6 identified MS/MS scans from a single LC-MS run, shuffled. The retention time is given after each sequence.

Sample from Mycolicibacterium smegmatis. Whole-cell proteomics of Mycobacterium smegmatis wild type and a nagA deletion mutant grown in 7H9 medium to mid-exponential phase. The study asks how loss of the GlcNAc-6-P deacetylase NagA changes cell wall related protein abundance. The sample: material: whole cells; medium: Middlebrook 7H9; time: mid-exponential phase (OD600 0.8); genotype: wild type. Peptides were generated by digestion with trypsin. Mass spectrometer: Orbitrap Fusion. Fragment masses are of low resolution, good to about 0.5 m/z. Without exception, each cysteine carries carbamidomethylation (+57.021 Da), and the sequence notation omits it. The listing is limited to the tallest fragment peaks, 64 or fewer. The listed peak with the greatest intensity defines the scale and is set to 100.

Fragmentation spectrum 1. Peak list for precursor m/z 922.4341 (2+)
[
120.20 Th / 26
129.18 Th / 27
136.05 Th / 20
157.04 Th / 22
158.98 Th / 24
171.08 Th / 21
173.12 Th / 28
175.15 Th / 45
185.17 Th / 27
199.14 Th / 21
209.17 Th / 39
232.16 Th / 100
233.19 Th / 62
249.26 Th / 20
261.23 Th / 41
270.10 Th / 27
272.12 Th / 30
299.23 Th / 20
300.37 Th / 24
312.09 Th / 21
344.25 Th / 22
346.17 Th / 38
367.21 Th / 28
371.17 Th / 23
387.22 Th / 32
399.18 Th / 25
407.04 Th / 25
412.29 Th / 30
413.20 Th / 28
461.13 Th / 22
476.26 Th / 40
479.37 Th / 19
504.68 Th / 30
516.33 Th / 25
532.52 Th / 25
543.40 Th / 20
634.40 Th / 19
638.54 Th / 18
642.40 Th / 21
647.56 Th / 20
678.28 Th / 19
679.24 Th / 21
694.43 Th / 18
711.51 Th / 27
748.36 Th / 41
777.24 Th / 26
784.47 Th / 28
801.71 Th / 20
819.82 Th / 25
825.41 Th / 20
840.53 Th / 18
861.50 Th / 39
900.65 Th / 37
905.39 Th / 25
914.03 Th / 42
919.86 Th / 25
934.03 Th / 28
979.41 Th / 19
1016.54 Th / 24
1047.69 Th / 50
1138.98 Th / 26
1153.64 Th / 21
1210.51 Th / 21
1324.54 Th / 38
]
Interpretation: FITSAGGYWLTDADGNR
Match confidence: high, 99%
Other possibilities: nothing close
Explained peaks: imm. Y 136.05, y1-H2O 157.04, imm. W 158.98, y1 175.15, b2 261.23, y2-NH3 272.12, b3-H2O 344.25, y3 346.17, y4 461.13, b7 634.40, y7 748.36, y8 861.50, y9 1047.69, y10 1210.51, y12 1324.54
tR = 80.9 min

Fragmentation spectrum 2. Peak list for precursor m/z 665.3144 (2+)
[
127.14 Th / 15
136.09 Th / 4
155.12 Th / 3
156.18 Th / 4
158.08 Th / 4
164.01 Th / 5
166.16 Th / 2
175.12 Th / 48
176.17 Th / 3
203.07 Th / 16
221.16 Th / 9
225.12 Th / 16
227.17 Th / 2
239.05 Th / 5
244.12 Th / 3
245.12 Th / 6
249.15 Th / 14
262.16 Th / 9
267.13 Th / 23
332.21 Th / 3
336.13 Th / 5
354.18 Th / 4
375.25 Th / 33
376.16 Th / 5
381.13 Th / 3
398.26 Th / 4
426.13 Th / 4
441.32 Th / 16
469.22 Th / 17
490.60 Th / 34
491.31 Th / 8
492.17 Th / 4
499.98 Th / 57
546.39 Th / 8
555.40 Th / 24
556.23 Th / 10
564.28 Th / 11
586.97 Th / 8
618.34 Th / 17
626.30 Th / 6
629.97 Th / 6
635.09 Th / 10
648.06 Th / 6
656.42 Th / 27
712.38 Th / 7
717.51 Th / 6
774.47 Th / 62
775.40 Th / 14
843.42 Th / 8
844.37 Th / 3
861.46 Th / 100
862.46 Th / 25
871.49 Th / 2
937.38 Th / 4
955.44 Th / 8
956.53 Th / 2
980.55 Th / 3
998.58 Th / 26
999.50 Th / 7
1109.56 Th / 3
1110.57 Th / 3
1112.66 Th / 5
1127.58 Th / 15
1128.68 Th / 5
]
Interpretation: AMEHSGVQDISR
Match confidence: high, 99%
Other possibilities: nothing close
Explained peaks: y1-NH3 158.08, y1 or a2 175.12, b2 203.07, y2-H2O 244.12, y2-NH3 245.12, y2 262.16, b3 332.21, y3 375.25, y3+i 376.16, a4 441.32, b4 469.22, y9^2 499.98, y10-H2O^2 555.40, b5 556.23, y10^2 564.28, y5 618.34, y11^2 629.97, precursor-H2O^2 656.42, b7 712.38, y6 717.51, y7 774.47, y7+i 775.40, y8-H2O 843.42, y8 861.46, y8+i 862.46, b9-H2O 937.38, b9 955.44, b9+i 956.53, y9-H2O 980.55, y9 998.58, y9+i 999.50, y10-H2O 1109.56, y10-NH3 1110.57, y10 1127.58, y10+i 1128.68
tR = 22.9 min

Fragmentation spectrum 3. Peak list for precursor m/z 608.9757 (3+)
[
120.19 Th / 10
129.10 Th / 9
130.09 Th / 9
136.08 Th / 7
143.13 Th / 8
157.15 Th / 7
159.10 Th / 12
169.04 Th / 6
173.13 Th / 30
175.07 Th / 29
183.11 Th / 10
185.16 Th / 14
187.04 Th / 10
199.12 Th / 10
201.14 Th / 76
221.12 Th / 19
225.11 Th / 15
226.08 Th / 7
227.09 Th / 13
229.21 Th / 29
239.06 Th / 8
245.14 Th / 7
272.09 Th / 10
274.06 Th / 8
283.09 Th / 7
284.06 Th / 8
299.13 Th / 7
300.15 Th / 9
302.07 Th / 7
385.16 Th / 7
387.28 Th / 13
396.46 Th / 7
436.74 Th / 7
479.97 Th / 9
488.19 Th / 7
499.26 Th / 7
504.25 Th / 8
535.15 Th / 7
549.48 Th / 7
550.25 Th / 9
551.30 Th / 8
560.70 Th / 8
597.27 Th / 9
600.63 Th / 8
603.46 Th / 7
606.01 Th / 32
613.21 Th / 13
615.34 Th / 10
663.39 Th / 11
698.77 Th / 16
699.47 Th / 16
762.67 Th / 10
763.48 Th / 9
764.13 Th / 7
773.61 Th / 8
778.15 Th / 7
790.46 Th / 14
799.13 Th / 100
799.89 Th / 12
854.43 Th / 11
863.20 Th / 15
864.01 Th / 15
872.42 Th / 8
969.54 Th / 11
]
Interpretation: VEAEADLLYRDFVER
Match confidence: high, 99%
Other possibilities: nothing close
Explained peaks: imm. F 120.19, imm. Y 136.08, y1-H2O 157.15, y1 175.07, a2 201.14, b2 229.21, a3 272.09, b3 300.15, y3-H2O 385.16, y8^2 549.48, y4 550.25, y9^2 606.01, b6 615.34, y10^2 663.39, y11^2 698.77, y13^2 799.13
tR = 80.5 min

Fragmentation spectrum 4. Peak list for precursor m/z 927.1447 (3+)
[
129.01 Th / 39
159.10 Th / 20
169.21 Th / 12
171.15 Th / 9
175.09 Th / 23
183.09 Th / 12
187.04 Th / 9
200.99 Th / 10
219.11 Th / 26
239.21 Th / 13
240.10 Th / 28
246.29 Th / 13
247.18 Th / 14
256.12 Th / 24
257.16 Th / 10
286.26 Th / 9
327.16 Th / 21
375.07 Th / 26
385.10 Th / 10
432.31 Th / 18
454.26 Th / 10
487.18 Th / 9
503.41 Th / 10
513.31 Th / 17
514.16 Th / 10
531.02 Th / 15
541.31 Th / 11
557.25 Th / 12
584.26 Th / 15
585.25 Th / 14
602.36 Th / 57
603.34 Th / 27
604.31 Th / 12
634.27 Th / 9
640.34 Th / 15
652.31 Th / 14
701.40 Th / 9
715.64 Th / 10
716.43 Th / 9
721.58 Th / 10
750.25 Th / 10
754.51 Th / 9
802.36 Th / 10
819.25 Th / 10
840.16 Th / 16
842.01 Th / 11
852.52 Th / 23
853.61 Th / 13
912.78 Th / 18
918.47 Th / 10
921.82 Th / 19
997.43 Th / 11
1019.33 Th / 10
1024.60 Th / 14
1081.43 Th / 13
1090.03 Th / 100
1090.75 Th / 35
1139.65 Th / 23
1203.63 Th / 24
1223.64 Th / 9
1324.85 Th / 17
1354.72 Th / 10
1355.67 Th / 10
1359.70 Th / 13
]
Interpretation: DMQKVPSAVWVVDTNKEHIAVGEAR
Match confidence: high, 99%
Other possibilities: nothing close
Explained peaks: imm. W 159.10, y1 175.09, a2 219.11, y2 246.29, b2 247.18, b3 or y3 375.07, y4 432.31, b4 503.41, y5-H2O 513.31, b5-H2O or y6-H2O 584.26, y6 or b5 602.36, y7 715.64, y8 852.52, y8+i 853.61, y16^2 912.78, y18^2 997.43, y20^2 or b19^2 1090.03, y11 1223.64, y12 1324.85
tR = 59.1 min

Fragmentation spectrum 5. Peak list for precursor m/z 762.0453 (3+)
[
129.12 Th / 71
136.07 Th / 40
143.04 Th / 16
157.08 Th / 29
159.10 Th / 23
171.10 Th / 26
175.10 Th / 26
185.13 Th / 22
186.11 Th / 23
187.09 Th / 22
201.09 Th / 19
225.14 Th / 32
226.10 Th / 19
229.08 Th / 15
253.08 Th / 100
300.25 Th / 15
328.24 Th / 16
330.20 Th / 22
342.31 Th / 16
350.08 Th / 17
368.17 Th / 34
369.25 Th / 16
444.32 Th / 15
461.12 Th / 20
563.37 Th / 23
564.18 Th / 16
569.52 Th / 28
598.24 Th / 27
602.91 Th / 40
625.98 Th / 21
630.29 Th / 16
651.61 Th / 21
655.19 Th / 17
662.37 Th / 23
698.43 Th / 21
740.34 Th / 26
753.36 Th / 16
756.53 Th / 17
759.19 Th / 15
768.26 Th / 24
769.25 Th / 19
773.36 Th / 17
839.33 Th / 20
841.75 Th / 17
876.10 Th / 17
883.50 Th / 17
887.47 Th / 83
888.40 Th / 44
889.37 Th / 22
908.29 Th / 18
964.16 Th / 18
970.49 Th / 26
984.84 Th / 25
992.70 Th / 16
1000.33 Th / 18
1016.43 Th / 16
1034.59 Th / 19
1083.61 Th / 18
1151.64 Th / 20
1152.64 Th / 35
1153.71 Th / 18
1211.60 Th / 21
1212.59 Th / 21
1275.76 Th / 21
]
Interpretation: DHDTEGLKIQIM[+15.9949]PQVWAMR
Match confidence: high, 99%
Other possibilities: nothing close
Explained peaks: y1-H2O 157.08, imm. W 159.10, y1 175.10, a2 225.14, b2 253.08, b6^2 328.24, b3-H2O 350.08, b3 368.17, y7^2 444.32, y4 563.37, b10^2 569.52, b5 598.24, b11^2 625.98, b6 655.19, y5 662.37, a7 740.34, y12^2 759.19, b7 768.26, y6-NH3 773.36, y7 887.47, y7+i 888.40, y17^2 or y8-H2O 1016.43, y8 1034.59, y10 1275.76
tR = 75.6 min

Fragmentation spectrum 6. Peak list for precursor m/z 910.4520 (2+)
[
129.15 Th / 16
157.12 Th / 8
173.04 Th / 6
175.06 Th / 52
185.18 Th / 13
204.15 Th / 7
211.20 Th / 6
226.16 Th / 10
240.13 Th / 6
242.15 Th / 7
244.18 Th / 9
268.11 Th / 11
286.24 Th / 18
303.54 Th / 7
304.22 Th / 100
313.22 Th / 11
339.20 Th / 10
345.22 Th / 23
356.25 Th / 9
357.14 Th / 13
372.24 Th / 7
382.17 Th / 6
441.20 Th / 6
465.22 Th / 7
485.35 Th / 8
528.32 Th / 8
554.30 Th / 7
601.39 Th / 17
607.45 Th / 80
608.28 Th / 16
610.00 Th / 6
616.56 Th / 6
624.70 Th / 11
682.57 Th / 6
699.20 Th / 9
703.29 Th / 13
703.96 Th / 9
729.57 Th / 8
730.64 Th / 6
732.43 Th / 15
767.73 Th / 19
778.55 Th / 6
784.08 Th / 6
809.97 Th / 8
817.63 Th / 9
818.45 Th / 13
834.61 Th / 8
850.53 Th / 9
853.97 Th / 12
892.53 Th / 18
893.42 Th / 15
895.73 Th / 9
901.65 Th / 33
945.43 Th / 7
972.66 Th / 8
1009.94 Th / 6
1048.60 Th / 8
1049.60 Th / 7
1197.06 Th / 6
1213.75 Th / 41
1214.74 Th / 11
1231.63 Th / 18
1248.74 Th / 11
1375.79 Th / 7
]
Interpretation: LATAAGSPSTAMSVRDER
Match confidence: high, 99%
Other possibilities: nothing close
Explained peaks: y1 175.06, b2 185.18, b3-H2O 268.11, b3 286.24, y2 304.22, b4-H2O 339.20, b4 357.14, b6 485.35, b7-H2O 554.30, y14^2 732.43, y16^2 818.45, y17^2 853.97, y7 892.53, precursor-H2O^2 901.65, y8-H2O 945.43, y11-NH3 1231.63, y11 1248.74, y13-NH3 1375.79
tR = 30.0 min